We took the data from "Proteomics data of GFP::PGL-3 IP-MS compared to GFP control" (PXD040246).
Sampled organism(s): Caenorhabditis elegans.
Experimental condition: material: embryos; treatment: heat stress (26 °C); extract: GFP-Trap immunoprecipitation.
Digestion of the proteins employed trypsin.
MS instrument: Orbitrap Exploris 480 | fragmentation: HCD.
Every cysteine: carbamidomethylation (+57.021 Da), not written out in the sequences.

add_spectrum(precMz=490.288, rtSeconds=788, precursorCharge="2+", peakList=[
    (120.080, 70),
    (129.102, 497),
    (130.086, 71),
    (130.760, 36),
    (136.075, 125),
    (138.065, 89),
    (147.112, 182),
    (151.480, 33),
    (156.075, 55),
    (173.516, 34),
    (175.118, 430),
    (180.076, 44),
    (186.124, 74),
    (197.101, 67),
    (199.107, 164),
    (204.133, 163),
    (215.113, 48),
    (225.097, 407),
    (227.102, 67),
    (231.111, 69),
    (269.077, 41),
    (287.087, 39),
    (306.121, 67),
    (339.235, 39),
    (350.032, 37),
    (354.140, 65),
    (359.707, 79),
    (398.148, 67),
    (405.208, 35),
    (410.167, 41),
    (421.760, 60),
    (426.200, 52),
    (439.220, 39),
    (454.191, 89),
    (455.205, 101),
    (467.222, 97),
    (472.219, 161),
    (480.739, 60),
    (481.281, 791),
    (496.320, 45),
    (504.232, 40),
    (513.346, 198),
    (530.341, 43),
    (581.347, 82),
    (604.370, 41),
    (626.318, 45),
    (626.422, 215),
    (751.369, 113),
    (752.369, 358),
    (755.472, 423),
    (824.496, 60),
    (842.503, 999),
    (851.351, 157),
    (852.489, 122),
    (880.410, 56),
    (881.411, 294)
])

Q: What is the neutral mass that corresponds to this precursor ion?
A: Multiplying (m/z − 1.00728) by 2 gives a neutral mass of 978.561 Da.

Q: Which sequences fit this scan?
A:
* HSELPLKR (prob. 0.98)

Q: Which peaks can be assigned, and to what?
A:
| m/z | ion |
|---|---|
| 175.118 | y(1) |
| 513.346 | y(4) |
| 755.472 | y(6) |
| 842.503 | y(7) |
| 421.760 | y(7)^2 |
| 225.097 | b(2) |
| 354.140 | b(3) |
| 467.222 | b(4) |
| 496.320 | y(4)-17 |
| 824.496 | y(7)-18 |
| 197.101 | a(2) |
| 481.281 | parent-18^2 |
| 339.235 | internal-PLK |

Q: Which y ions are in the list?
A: y1, y4, y6 and y7.

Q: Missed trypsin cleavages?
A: 1 (after K7).

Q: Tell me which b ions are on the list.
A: b2, b3 and b4.

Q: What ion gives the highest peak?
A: m/z 842.503, ion y(7), the last 7 residues (SELPLKR), charge 1+.